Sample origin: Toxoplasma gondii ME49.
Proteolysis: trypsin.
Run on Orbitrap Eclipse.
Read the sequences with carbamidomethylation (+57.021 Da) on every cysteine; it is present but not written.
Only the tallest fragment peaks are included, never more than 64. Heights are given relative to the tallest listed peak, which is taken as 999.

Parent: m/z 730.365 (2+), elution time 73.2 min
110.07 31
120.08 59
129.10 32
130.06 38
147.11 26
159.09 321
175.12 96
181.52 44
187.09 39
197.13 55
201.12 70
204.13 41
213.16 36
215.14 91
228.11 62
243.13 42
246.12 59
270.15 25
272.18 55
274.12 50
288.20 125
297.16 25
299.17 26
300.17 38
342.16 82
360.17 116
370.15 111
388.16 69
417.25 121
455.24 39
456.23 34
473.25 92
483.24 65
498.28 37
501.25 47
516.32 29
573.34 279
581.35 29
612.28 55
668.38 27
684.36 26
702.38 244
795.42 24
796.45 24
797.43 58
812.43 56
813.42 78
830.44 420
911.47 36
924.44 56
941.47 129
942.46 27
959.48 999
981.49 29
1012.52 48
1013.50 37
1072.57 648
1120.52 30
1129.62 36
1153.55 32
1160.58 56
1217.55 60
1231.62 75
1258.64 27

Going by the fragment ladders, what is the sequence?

Precursor neutral mass is 1458.715 Da (m/z 730.365, charge state 2+).

y series, read from the C-terminus, beginning at water plus a proton (19.018):
y1 175.12: +156.10 = R
y2 288.20: +113.08 = L/I
y3 417.25: +129.05 = E
y ion 573.34: +156.09 = a gap that may be R, or G + V (this step gives no order)
y ion 702.38: +129.04 = E
y ion 830.44: +128.06 = Q
y ion 959.48: +129.04 = E
y ion 1072.57: +113.09 = L/I
y ion 1258.64: +186.07 = W
Beyond the last y ion, up to the whole peptide (MH+): 201.08 = a gap that may be N + S (this step gives no order)

The b-ion series, read from the N-terminus, with a start of 1.007 (one proton):
b ion 388.16: +387.15 = residues not identified by this step
b ion 501.25: +113.09 = L/I

From these steps alone: [201.08 Da]WLEQE[156.09 Da]ELR. Leu and Ile weigh the same, so both are written L.

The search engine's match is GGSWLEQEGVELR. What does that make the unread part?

GGS weighs 201.075, for the gap of 201.08.
GV weighs 156.090, for the gap of 156.09.
The whole peptide comes to 1458.710 Da, against 1458.715 measured.

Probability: 0.99
Fragment matches:
W immonium: 159.09
y1: 175.12
int(LE-CO): 215.14
int(LE): 243.13
int(SW-CO): 246.12
int(WL-CO): 272.18
int(SW): 274.12
y2: 288.20
int(WL): 300.17
a4: 360.17
b4-H2O: 370.15
b4: 388.16
y3: 417.25
a5: 473.25
b5-H2O: 483.24
b5: 501.25
y5: 573.34
b6-H2O: 612.28
y6-H2O: 684.36
y6: 702.38
y7-H2O: 812.43
y7-NH3: 813.42
y7: 830.44
y8-H2O: 941.47
y8-NH3: 942.46
y8: 959.48
y9: 1072.57
y10: 1258.64